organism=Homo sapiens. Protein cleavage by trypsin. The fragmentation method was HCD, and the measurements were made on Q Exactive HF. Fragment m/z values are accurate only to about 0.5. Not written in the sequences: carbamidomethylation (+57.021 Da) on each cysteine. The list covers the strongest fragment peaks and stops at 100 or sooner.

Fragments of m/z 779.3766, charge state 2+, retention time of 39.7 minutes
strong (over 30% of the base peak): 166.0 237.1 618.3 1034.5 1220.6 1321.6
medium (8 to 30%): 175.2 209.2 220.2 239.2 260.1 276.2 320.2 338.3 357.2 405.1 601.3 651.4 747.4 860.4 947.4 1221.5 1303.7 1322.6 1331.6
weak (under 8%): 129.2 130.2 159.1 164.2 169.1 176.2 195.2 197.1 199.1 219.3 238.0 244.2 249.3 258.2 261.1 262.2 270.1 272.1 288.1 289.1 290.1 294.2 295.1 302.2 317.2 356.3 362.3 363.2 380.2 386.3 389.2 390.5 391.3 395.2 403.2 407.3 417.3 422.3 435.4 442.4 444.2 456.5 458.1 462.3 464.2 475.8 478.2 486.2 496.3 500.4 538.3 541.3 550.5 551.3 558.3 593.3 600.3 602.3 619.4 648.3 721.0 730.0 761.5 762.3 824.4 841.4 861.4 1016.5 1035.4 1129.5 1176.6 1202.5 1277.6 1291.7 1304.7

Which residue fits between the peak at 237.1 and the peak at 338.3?
The peaks are 101.2 apart, matching threonine (T) with residue mass 101.0.

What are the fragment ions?
175.2 is y1; 262.2 is y2; 618.3 is y5; 747.4 is y6; 860.4 is y7; 947.4 is y8; 1034.5 is y9; 1220.6 is y10; 1321.6 is y11; 237.1 is b2; 338.3 is b3; 244.2 is y2-H2O; 405.1 is y3-NH3; 600.3 is y5-H2O; 601.3 is y5-NH3; 1016.5 is y9-H2O; 1202.5 is y10-H2O; 1303.7 is y11-H2O; 320.2 is b3-H2O; 593.3 is b5-H2O; 209.2 is a2; 496.3 is a4; 159.1 is imm(W); 602.3 is y5-NH3 iso1; 619.4 is y5 iso1; 861.4 is y7 iso1; 1035.4 is y9 iso1; 1221.5 is y10 iso1; 1304.7 is y11-H2O iso1; 1322.6 is y11 iso1

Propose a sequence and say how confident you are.
#1 VHTWSSLEPVCSR (99%)

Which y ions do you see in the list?
y1, y2, y5, y6, y7, y8, y9, y10 and y11.

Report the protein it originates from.
Beta-mannosidase (MANBA, O00462), residues 722 to 734.